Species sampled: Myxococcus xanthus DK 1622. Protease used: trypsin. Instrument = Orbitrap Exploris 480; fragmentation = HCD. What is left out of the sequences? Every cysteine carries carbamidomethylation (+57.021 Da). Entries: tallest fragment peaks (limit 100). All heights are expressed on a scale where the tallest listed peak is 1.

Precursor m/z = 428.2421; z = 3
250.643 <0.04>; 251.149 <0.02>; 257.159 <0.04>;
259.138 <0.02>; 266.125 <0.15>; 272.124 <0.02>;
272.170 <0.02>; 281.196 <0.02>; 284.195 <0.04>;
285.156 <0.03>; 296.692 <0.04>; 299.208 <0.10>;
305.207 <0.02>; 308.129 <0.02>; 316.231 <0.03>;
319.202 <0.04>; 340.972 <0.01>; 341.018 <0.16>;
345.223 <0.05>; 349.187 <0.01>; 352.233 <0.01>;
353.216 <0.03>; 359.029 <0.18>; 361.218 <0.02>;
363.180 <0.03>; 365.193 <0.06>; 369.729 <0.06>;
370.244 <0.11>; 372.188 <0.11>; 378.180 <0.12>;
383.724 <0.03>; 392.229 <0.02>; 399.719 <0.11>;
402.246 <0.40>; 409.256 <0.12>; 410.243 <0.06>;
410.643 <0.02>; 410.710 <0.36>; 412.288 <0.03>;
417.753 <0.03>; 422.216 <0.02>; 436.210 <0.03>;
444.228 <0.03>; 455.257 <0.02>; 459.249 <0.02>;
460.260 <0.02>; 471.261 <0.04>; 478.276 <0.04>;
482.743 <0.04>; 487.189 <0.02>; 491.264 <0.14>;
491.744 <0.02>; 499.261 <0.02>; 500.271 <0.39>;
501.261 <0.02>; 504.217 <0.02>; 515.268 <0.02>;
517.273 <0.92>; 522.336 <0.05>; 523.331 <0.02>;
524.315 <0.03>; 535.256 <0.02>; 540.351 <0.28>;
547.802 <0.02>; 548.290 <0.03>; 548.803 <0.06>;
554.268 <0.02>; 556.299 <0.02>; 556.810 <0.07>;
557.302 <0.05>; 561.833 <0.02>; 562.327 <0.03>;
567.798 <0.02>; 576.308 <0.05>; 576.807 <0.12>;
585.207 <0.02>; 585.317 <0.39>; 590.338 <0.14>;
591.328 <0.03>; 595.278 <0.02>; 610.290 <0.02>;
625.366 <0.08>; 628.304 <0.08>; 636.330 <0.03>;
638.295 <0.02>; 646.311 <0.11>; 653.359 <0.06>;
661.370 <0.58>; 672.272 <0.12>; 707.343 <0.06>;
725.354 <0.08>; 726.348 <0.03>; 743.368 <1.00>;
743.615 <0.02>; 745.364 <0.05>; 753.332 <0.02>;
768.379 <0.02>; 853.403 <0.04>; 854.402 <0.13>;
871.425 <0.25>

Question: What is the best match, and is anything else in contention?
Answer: LGLKQPEN[Deamidated]GVAR [0.99]

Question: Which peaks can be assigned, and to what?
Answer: internal KQ (257.159), y5^2 (259.138), internal N[Deamidated]GV (272.124), b3 (284.195), internal GLK (299.208), b6^2 (319.202), y3 (345.223), y7-18^2 (363.180), internal LKQ (370.244), y7^2 (372.188), b7^2 (383.724), y4 (402.246), b4 (412.288), y8^2 (436.210), y9-18^2 (491.264), y9-17^2 (491.744), y9^2 (500.271), y5 (517.273), b5-18 (522.336), b5-17 (523.331), b5 (540.351), y10-18^2 (547.802), y10-17^2 (548.290), y10^2 (556.810), y11-18^2 (576.308), y11-17^2 (576.807), y11^2 (585.317), y6-18 (628.304), y6 (646.311), y7-18 (725.354), y7-17 (726.348), y7 (743.368), y8-18 (853.403), y8-17 (854.402), y8 (871.425)

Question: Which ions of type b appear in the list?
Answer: b3, b4, b5, b6 and b7.

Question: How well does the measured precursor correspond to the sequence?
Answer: Using the theoretical m/z of 428.2420, one obtains an error of +0.3 ppm.

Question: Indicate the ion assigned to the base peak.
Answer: For m/z 743.368, the assignment is y7: the last 7 residues (PENGVAR), charge 1+.

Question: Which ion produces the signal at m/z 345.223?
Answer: That peak, m/z 345.223, is y3: the last 3 residues (VAR), charge 1+.